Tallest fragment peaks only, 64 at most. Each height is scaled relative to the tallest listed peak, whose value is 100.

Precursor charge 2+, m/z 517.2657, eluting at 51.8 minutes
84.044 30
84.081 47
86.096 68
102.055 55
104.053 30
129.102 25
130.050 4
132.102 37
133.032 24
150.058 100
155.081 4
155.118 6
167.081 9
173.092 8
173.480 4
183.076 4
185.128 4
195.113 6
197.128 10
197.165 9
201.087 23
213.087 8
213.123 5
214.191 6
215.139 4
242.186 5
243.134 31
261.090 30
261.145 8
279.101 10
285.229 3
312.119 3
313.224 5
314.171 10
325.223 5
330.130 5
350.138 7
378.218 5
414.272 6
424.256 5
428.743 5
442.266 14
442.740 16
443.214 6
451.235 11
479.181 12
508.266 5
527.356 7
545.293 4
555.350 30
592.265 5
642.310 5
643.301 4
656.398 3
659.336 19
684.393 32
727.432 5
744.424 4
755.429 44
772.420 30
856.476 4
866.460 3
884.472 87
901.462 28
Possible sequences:
#1 KIAEIEAEM | almost certain
Modified residues: none | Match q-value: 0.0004
Peaks accounted for:
- immonium E-18, 84.044
- immonium K-17, 84.081
- immonium L/I, 86.096
- immonium E, 102.055
- immonium M, 104.053
- y1, 150.058
- int(AE-28), 173.092
- int(AE-18), 183.076
- int(IA), 185.128
- int(AE), 201.087
- b4-17(2+), 213.123
- a2, 214.191
- int(EI-28), 215.139
- b2, 242.186
- int(EI), 243.134
- y2-18, 261.090
- y2, 279.101
- a3, 285.229
- int(EAE-18), 312.119
- b3, 313.224
- int(IAE), 314.171
- int(EAE), 330.130
- y3, 350.138
- b7(2+), 378.218
- a4, 414.272
- b4-18, 424.256
- b4, 442.266
- b8(2+), 442.740
- int(AEIE), 443.214
- y4, 479.181
- precursor-18(2+), 508.266
- a5, 527.356
- b5, 555.350
- y5, 592.265
- a6, 656.398
- b6, 684.393
- a7, 727.432
- b7, 755.429
- a8, 856.476
- b8-18, 866.460
- b8, 884.472
Probable second peptide in the scan: KLSSENIEL, 2+, precursor 516.78. Ions: y1 132.102, y2 261.145, b5 545.293, b6 659.336, b7 772.420, b8 901.462

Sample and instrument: organism=Homo sapiens. The peptides under study were measured in the absence of a protease digestion step. Fragmentation by HCD; spectra measured on Orbitrap Fusion.